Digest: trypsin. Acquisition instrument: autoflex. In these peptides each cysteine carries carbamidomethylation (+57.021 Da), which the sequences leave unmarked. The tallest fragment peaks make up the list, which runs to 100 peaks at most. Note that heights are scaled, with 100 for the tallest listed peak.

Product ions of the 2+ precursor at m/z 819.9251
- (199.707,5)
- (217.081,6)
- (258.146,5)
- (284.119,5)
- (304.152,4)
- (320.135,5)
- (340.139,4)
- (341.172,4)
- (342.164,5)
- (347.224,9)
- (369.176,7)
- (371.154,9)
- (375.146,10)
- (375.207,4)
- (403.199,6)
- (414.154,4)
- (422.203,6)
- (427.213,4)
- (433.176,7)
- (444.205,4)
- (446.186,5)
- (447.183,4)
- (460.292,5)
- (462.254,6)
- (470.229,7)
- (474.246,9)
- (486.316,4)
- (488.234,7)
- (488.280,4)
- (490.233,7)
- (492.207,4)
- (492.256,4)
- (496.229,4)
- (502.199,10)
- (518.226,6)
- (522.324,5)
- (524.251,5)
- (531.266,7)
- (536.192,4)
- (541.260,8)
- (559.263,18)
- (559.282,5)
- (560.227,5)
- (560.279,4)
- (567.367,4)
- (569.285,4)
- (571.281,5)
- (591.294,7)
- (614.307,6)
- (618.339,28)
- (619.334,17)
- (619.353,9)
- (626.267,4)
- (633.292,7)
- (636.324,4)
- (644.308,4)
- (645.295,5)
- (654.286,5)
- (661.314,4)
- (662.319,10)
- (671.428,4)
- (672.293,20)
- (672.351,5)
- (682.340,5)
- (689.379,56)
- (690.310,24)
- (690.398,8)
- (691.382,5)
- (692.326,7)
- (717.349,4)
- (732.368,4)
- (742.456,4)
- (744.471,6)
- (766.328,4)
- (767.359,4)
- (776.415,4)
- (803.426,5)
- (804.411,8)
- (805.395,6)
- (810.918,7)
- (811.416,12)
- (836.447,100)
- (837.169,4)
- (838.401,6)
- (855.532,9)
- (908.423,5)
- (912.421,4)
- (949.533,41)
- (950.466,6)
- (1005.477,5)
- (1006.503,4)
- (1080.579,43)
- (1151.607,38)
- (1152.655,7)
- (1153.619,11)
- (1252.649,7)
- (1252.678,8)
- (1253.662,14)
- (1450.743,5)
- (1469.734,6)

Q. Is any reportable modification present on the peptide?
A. None.

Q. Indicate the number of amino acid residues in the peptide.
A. Its length is 16 residues.

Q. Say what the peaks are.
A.
y8 836.447
y7 689.379
y10 1080.579
y9 949.533
y11 1151.607
y6 618.339
b7 690.310
b7-18 672.293
b6 559.263
prec-17^2 811.416
a7 662.319
y3 347.224
b6-18 541.260
prec-18^2 810.918
b4-18 369.176
internal ETAM 433.176
b5 488.234
b5-18 470.229
y12 1252.649
y4 462.254
internal SE 217.081
b9 950.466
b3 258.146
y14-18 1450.743
y13-18^2 682.340
y7-17 672.351

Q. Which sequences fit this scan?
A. GISETAMIFAGVDVTK
Match confidence: 0.99
Lower-ranked matches: none close

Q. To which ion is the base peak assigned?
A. The peak at m/z 836.447 is the ion y8, which here means the last 8 residues (FAGVDVTK), charge 1+.